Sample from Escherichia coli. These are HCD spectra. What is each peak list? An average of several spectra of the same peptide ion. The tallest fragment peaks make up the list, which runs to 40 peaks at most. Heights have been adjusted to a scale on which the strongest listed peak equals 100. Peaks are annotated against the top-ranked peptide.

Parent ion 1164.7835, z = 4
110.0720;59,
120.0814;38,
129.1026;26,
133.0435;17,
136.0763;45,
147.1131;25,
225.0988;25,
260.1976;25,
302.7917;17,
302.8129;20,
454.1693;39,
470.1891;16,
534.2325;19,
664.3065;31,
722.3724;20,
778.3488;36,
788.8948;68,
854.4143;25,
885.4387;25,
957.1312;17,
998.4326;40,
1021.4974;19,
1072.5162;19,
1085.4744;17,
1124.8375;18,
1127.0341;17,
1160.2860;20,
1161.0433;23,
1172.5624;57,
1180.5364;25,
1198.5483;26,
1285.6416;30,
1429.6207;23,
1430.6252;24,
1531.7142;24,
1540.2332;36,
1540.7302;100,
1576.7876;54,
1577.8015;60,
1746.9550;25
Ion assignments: 110.0720 imm. H | 120.0814 imm. F | 129.1026 y(1)-H2O | 133.0435 imm. C(cam) | 136.0763 imm. Y | 147.1131 y(1) | 225.0988 b(2) | 260.1976 y(2) | 454.1693 b(4) | 470.1891 int PDAAD | 534.2325 b(10)-H2O^2 | 664.3065 b(6) | 722.3724 y(6) | 778.3488 b(7) | 788.8948 y(13)^2 | 854.4143 y(14)^2 | 885.4387 y(7) | 998.4326 b(9) | 1085.4744 b(10) | 1127.0341 y(19)^2 | 1160.2860 precursor-H2O^4 | 1172.5624 y(9) | 1180.5364 b(11)-H2O | 1198.5483 b(11) | 1285.6416 y(10) | 1429.6207 b(13) | 1430.6252 b(13) iso1 | 1576.7876 y(13) | 1577.8015 y(13) iso1
Suggested sequence: HSDNPLNGYSIC[+57.0215]AFPDAADKQ[+0.9840]TPDIGYMPGHLTWYFGEELK
Match probability: 0.85
Alternative assignments: HSDNPLN[+0.9840]GYSIC[+57.0215]AFPDAADKQTPDIGYMPGHLTWYFGEELK (0.05)
Mods: carbamidomethylation on C12 and deamidation on Q21
Molecular formula: C210H299N51O66S2
Matched intensity: 75%
Bond coverage: 17 of 40
Stretches of unproven order: H1-S2, D3-N4, P5-L6, G8-Y9, C12-A13, F14-T22, P23-Y27, P29-H31, T33-W34, F36-E39